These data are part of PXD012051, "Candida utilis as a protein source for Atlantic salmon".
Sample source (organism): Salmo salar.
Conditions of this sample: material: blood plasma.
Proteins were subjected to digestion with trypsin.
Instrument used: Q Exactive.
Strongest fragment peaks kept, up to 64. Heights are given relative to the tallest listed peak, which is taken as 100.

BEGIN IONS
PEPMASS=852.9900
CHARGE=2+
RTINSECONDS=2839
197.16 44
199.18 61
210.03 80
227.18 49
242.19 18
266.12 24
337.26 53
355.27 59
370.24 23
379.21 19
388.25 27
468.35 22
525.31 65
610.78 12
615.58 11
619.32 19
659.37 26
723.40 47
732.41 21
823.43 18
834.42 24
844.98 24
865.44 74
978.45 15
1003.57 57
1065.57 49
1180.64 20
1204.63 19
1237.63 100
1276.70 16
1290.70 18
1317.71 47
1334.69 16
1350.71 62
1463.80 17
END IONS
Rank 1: KLILGDNNQALHQLK
Probability: 99%
Modified residues: none | Elemental formula: C75H129N23O22 | Monoisotopic mass: 1703.9683 Da | Mass error: -1.6 ppm | Bonds covered: 7 of 14 | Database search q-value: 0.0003 | Protein match: Complement C3 (LOC106569365, A0A1S3LZ12) | Protein's organism: Salmo salar | Observed mass: 1703.965 Da | Order not shown by the fragments: K1-L2, G5-D6, N7-L11, L14-K15
Peak identities:
ion	m/z
LI-CO internal	199.18
LI internal	227.18
b2	242.19
HQ internal	266.12
b3-H2O	337.26
b3	355.27
y3-H2O	370.24
LHQ internal	379.21
y3	388.25
b4	468.35
y4	525.31
y11^2	619.32
b12^2	659.37
b13^2	723.40
y9	1065.57
y11	1237.63
b12	1317.71
y12	1350.71
y13	1463.80